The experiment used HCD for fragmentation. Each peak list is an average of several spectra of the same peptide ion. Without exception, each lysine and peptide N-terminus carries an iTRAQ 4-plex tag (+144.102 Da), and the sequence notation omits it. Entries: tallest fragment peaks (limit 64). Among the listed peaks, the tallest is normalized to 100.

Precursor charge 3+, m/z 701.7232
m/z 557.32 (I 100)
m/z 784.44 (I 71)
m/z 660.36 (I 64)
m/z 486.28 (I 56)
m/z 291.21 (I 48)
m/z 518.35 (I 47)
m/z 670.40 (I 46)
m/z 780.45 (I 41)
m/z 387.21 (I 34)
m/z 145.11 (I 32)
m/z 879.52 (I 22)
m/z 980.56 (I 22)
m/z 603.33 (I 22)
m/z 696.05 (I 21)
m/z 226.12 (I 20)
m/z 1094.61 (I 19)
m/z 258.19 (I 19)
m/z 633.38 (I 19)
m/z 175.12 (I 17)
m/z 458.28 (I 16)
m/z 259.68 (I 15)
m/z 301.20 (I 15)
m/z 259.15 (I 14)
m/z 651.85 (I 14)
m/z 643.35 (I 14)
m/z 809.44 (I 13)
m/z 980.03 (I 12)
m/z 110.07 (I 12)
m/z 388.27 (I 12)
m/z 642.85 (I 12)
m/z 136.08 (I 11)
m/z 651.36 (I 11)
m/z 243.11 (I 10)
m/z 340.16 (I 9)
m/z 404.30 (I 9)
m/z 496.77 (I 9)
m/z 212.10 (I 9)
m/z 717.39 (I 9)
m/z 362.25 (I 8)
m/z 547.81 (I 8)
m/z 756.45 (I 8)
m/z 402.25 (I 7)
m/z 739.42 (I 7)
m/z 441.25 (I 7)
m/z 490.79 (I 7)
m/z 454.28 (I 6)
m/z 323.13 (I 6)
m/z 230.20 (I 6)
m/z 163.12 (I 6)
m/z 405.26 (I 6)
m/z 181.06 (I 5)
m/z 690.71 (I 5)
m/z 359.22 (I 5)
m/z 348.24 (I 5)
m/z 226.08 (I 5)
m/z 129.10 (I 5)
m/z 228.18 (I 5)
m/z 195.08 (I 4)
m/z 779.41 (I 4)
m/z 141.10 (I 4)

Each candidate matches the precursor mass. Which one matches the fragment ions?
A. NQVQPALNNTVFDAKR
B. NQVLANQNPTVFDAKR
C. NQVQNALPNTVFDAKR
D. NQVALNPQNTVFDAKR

The answer is D, NQVALNPQNTVFDAKR.

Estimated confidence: near certain, 99%
Fragment assignments: 145.11 -> cleaved tag | 175.12 -> y1 | 212.10 -> internal NP | 226.12 -> internal PQ | 243.11 -> internal QN | 259.15 -> b1 | 259.68 -> y3++ | 340.16 -> internal NPQ | 359.22 -> a2 | 387.21 -> b2 | 458.28 -> a3 | 486.28 -> b3 | 490.79 -> y7++ | 518.35 -> y3 | 547.81 -> y8++ | 557.32 -> b4 | 603.33 -> y9-NH3++ | 633.38 -> y4 | 651.36 -> y10-H2O++ | 651.85 -> y10-NH3++ | 660.36 -> y10++ | 670.40 -> b5 | 696.05 -> precursor-NH3+++ | 717.39 -> y11++ | 756.45 -> a6 | 780.45 -> y5 | 784.44 -> b6 | 809.44 -> y13++ | 879.52 -> y6 | 980.56 -> y7 | 1094.61 -> y8